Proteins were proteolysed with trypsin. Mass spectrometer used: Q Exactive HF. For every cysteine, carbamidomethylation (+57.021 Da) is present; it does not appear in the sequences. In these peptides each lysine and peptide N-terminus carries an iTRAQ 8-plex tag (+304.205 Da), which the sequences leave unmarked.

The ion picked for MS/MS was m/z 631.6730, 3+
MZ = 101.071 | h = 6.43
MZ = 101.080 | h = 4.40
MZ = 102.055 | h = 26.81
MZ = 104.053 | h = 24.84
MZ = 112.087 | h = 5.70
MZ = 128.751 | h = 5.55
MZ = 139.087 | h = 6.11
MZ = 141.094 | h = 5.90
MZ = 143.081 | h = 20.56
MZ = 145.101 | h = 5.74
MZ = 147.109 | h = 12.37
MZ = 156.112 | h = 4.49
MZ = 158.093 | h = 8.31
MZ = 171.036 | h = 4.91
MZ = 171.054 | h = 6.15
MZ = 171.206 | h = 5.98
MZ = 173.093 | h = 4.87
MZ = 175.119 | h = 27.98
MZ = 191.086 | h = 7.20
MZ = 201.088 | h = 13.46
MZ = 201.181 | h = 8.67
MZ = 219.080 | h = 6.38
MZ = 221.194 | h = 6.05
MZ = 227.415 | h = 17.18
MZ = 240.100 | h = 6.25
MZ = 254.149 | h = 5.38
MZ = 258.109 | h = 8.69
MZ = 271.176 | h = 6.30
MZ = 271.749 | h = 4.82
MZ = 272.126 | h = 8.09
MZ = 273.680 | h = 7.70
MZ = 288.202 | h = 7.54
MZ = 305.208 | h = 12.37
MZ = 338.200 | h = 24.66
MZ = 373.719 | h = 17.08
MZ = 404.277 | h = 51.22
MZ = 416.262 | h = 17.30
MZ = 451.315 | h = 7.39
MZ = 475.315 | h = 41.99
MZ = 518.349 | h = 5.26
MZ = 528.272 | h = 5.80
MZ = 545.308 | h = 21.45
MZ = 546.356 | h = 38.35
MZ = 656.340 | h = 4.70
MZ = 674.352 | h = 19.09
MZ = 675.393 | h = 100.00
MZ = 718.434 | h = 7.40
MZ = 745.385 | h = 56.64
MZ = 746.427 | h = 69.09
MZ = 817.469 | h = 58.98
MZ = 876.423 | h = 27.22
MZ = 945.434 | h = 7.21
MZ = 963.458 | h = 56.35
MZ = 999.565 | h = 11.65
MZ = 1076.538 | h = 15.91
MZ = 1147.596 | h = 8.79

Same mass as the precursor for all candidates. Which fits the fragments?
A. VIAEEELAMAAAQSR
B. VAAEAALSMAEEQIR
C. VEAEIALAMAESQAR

Answer: B
Number of matched b and y ions: 2 for A, 16 for B and 2 for C.

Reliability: 0.99
Interpreted peaks: Imm-Q at 101.071, Imm-E at 102.055, Imm-M at 104.053, Imm-R-NH3 at 112.087, int AA at 143.081, y1-NH3 at 158.093, int AE-CO at 173.093, y1 at 175.119, int SM-CO at 191.086, int AE at 201.088, int SM at 219.080, int EQ-H2O at 240.100, int EQ at 258.109, y2-NH3 at 271.176, int AAE at 272.126, y2 at 288.202, b1 at 404.277, y3 at 416.262, b2 at 475.315, y4-NH3 at 528.272, y4 at 545.308, b3 at 546.356, y5-H2O at 656.340, y5 at 674.352, b4 at 675.393, y6 at 745.385, b5 at 746.427, b6 at 817.469, y7 at 876.423, y8-H2O at 945.434, y8 at 963.458, b8-H2O at 999.565, y9 at 1076.538, y10 at 1147.596